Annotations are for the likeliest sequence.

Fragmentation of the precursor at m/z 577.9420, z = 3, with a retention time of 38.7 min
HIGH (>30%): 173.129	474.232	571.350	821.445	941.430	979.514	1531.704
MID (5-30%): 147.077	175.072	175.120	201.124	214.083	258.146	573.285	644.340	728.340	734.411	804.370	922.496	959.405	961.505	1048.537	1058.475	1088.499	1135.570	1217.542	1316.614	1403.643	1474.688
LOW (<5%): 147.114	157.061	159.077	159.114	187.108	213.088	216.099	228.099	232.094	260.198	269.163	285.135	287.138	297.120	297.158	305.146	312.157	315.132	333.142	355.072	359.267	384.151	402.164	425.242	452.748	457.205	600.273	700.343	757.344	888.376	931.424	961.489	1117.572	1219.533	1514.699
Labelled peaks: y1 at 175.120, y4 at 474.232, y6 at 644.340, y7 at 804.370, y8 at 941.430, y10 at 1217.542, y11 at 1316.614, y12 at 1403.643, y13 at 1474.688, y14 at 1531.704, b2 at 201.124, b3 at 258.146, y4-NH3 at 457.205, y10-H2O^2+ at 600.273, y14-H2O^2+ at 757.344, a2 at 173.129, int. AS at 159.077, int. SV-CO at 159.114, int. SV at 187.108, int. GAS at 216.099, int. FH at 285.135
Proposed peptide: SIGASVEFHC[Carbamidomethyl]AVPSDR, 99%
Mods: carbamidomethylation on C10
Theoretical neutral mass: 1730.8046 Da
Share of listed intensity explained: 56%
Bonds covered: 10 of 15
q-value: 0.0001
Residues the ladder does not order: S1-I2, E7-F8, A11-V12, P13-D15
Probably mixed in: SSGTSYPDVLK (2+, m/z 577.29): y1 at 147.114, b2 at 175.072, b3 at 232.094, y2 at 260.198, b4 at 333.142, y3 at 359.267, y5 at 571.350, y6 at 734.411, y7 at 821.445, y8 at 922.496, y9 at 979.514

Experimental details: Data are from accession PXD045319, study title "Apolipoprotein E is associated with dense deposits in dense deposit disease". Sampled organism(s): Homo sapiens. Protease for the digest: trypsin.